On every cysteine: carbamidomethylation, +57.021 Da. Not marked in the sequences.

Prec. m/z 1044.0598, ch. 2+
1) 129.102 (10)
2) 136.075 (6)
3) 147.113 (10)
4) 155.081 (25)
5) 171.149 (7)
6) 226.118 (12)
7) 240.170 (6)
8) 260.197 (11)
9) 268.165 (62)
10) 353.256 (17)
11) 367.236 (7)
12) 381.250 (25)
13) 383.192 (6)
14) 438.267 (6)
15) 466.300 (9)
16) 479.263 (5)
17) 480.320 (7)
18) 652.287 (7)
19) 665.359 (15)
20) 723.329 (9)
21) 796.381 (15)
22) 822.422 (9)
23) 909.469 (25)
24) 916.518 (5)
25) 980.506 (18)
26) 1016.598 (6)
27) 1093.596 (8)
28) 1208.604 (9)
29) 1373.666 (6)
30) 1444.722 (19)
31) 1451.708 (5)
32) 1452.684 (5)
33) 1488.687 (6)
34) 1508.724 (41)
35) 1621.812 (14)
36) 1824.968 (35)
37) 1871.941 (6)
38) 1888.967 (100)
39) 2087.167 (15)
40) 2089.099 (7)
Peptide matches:
#1 VVPGLLGGS[Formyl]ADLASSNM[Oxidation]TLLK | fairly confident
Modified residues: formylation on S9 and oxidation on M17
Elemental formula: C90H155N23O31S
Intensity explained: 72%
Backbone bonds with an ion: 9 of 20
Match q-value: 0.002
Taxon: Brachypodium distachyon
Order not shown by the fragments: P3-L5, G8-D11, S14-L19
Labelled peaks:
1) 129.102 (10) = y1-H2O
2) 136.075 (6) = unassigned
3) 147.113 (10) = y1
4) 155.081 (25) = int PG
5) 171.149 (7) = a2
6) 226.118 (12) = unassigned
7) 240.170 (6) = unassigned
8) 260.197 (11) = y2
9) 268.165 (62) = int PGL
10) 353.256 (17) = unassigned
11) 367.236 (7) = int VPGL
12) 381.250 (25) = int PGLL
13) 383.192 (6) = unassigned
14) 438.267 (6) = int PGLLG
15) 466.300 (9) = b5
16) 479.263 (5) = unassigned
17) 480.320 (7) = unassigned
18) 652.287 (7) = unassigned
19) 665.359 (15) = unassigned
20) 723.329 (9) = unassigned
21) 796.381 (15) = unassigned
22) 822.422 (9) = unassigned
23) 909.469 (25) = y8
24) 916.518 (5) = unassigned
25) 980.506 (18) = y9
26) 1016.598 (6) = unassigned
27) 1093.596 (8) = y10
28) 1208.604 (9) = unassigned
29) 1373.666 (6) = unassigned
30) 1444.722 (19) = y15-CH4SO
31) 1451.708 (5) = y14
32) 1452.684 (5) = unassigned
33) 1488.687 (6) = unassigned
34) 1508.724 (41) = y15
35) 1621.812 (14) = y16
36) 1824.968 (35) = y19-CH4SO
37) 1871.941 (6) = y19-NH3
38) 1888.967 (100) = y19
39) 2087.167 (15) = unassigned
40) 2089.099 (7) = unassigned

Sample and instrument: This one is from Brachypodium distachyon. Experimental condition: material: leaf; health: healthy; extract: co-immunoprecipitation eluate, in-gel trypsin digest. The peptides come from proteins digested with trypsin. Mass spectrometer used: Q Exactive HF. Processing: isotope clusters collapsed and converted to charge 1; other peaks left as measured.